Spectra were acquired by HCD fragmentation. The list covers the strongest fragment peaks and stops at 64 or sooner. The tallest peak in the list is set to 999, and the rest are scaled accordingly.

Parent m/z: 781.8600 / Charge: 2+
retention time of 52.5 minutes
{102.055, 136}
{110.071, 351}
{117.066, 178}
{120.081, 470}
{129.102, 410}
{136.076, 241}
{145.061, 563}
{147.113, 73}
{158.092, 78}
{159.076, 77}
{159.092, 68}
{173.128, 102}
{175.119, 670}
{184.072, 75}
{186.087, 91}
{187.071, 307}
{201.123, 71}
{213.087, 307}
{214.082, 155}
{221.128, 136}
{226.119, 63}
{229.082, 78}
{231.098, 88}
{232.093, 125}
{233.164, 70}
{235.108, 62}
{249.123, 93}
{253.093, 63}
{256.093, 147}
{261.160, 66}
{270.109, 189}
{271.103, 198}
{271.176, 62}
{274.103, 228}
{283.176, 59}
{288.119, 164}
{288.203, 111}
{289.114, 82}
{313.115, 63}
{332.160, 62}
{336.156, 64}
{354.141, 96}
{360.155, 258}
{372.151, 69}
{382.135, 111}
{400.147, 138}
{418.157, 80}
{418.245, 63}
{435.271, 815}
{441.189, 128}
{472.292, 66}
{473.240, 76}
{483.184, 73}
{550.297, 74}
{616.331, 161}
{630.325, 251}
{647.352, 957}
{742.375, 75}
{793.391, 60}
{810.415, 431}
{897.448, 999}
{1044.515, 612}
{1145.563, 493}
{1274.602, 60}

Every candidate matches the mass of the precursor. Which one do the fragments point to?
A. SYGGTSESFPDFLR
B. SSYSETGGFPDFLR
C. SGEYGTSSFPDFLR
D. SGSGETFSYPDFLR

SGSGETFSYPDFLR, labeled D. For the b and y ions, the match counts are 5 for A, 5 for B, 7 for C and 14 for D.

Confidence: very high
Fragment matches: 897.448 is y7; 647.352 is y5; 435.271 is y3; 175.119 is y1; 1044.515 is y8; 145.061 is b2; 1145.563 is y9; 120.081 is imm(F); 810.415 is y6; 187.071 is internal GE; 213.087 is internal PD; 360.155 is internal PDF; 630.325 is y5-NH3; 136.076 is imm(Y); 274.103 is internal SGE; 271.103 is b4-H2O; 270.109 is internal GET-H2O; 117.066 is a2; 288.119 is internal GET; 214.082 is b3-H2O; 256.093 is internal SGE-H2O; 400.147 is b5-H2O; 221.128 is internal TF-CO; 102.055 is imm(E); 232.093 is b3; 288.203 is y2; 249.123 is internal TF; 231.098 is internal ET; 289.114 is b4; 418.157 is b5; 158.092 is y1-NH3; 159.076 is internal GE-CO; 473.240 is internal PDFL; 550.297 is y4; 233.164 is internal FL-CO; 261.160 is internal FL; 336.156 is internal TFS; 418.245 is y3-NH3; 271.176 is y2-NH3; 235.108 is internal FS; 1274.602 is y10; 793.391 is y6-NH3